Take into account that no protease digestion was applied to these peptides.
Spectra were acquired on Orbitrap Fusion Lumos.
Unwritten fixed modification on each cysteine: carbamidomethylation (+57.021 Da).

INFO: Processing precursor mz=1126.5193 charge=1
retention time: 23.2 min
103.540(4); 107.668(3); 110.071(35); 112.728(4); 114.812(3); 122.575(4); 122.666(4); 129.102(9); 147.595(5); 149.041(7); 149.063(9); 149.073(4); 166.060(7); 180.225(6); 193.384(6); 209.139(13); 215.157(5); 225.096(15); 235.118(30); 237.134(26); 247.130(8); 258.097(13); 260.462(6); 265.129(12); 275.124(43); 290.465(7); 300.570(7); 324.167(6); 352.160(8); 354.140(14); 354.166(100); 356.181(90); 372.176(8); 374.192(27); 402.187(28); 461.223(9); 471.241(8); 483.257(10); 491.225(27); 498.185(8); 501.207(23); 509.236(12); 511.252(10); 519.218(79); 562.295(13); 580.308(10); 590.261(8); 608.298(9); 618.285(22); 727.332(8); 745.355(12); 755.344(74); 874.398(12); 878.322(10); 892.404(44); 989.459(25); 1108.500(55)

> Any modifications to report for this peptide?
The answer is no.

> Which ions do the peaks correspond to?
110.071 imm H, 209.139 internal HV-CO, 225.096 internal HS, 235.118 b2, 237.134 internal HV, 247.130 internal HH-CO, 275.124 internal HH, 324.167 internal VHS, 354.140 internal HSE, 372.176 b3, 374.192 internal HHV, 461.223 internal HVHS, 471.241 internal PHHV, 491.225 b4-H2O, 501.207 y4-H2O, 509.236 b4, 511.252 internal HHVH, 519.218 y4, 580.308 a5, 608.298 b5, 618.285 y5, 745.355 b6, 755.344 y6, 874.398 y7-H2O, 892.404 y7, 989.459 y8, 1108.500 precursor-H2O

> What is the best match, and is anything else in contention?
HPHHVHSEF - 0.99

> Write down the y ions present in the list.
y4, y5, y6, y7 and y8.

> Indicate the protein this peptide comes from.
Transcription factor PU.1 (SPI1, P17947, Homo sapiens), residues 54 to 62.

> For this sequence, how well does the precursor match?
The calculated m/z is 1126.5177, so the error is +1.4 ppm.

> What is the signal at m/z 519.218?
Ion: y4. m/z: 519.218. Corresponds to the last 4 residues (HSEF), charge 1+.